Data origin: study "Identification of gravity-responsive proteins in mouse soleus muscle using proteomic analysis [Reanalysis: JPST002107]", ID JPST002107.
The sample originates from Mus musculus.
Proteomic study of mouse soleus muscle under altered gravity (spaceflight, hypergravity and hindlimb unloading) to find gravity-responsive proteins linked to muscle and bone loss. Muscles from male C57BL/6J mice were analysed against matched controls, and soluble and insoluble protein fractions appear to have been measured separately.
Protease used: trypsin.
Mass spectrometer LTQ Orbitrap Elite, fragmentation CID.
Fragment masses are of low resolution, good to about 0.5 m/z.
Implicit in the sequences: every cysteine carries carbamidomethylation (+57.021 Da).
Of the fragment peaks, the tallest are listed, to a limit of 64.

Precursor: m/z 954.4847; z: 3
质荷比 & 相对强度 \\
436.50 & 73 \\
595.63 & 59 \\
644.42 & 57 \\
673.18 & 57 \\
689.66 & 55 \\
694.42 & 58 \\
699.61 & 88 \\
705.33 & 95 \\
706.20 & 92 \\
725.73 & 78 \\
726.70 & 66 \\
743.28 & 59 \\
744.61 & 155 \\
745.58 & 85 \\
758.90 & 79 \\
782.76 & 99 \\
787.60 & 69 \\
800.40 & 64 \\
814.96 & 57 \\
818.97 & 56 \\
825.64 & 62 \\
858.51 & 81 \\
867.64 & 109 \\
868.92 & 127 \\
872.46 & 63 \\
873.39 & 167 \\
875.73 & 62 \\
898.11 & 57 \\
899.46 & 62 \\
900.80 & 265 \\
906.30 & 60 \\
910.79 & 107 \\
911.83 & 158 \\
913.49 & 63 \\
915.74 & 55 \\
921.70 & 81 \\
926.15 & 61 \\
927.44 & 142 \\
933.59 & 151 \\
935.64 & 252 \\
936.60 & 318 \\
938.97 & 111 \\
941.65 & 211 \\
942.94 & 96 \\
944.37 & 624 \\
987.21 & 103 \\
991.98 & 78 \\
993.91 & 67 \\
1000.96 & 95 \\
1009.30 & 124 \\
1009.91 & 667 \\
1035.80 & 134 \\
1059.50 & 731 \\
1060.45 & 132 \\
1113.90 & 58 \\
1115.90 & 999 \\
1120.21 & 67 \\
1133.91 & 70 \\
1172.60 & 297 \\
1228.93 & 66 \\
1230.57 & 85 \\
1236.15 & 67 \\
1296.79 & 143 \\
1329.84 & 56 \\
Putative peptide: TTSDLLLVMSNLYSLN[+0.9840]AGSLTM[+15.9949]SEKR, probability 0.35; or TTSDLLLVMSN[+0.9840]LYSLNAGSLTM[+15.9949]SEKR, probability 0.30; or TTSDLLLVM[+15.9949]SN[+0.9840]LYSLNAGSLTMSEKR, probability 0.15; or another sequence or form, probability 0.20
The site of the modification is ambiguous.
Explained peaks for the leading candidate: 744.61 is b7 or y20^3+, 787.60 is y14^2+, 900.80 is y16^2+, 935.64 is y17-H2O^2+, 938.97 is b18-H2O^2+, 944.37 is y17^2+, 1000.96 is y18-H2O^2+, 1009.91 is y18^2+, 1059.50 is y19^2+, 1115.90 is y20^2+